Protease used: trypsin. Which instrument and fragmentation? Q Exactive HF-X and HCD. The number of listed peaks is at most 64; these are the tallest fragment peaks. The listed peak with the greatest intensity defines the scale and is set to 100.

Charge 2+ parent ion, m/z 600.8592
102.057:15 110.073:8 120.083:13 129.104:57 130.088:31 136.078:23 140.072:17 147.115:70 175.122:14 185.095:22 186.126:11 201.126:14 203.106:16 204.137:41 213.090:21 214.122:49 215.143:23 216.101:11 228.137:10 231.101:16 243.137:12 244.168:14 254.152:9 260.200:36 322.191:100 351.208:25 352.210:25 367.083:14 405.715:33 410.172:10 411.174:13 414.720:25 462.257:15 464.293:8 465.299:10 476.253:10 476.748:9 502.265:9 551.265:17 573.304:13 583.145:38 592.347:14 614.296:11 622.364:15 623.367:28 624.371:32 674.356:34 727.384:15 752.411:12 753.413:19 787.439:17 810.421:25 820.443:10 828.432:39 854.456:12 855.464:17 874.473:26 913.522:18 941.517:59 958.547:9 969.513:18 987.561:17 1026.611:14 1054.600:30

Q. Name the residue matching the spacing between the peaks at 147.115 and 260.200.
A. For a gap of 113.085, the match is leucine or isoleucine (L/I), with residue mass 113.084.

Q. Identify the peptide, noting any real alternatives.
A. RAEEAGITLIK
Conf.: 99%
Not ruled out: -

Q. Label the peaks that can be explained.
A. 102.057 (immonium E) | 129.104 (y1-H2O) | 130.088 (y1-NH3) | 147.115 (y1) | 260.200 (y2) | 405.715 (b8-H2O²⁺) | 414.720 (b8²⁺) | 462.257 (b9-H2O²⁺) | 592.347 (precursor-NH3²⁺) | 614.296 (b6) | 727.384 (b7) | 810.421 (b8-H2O) | 828.432 (b8) | 913.522 (a9) | 941.517 (b9) | 1026.611 (a10) | 1054.600 (b10)

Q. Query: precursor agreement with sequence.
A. Calculated m/z: 600.8510; error: +13.7 ppm.

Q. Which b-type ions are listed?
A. b6, b7, b8, b9 and b10.

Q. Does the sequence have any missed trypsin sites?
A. 1, C-terminal to R1.

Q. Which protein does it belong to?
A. LacI family transcriptional regulator (CKN69_06405, A0A2R8A2T3, Carnobacterium divergens), residues 91 to 101.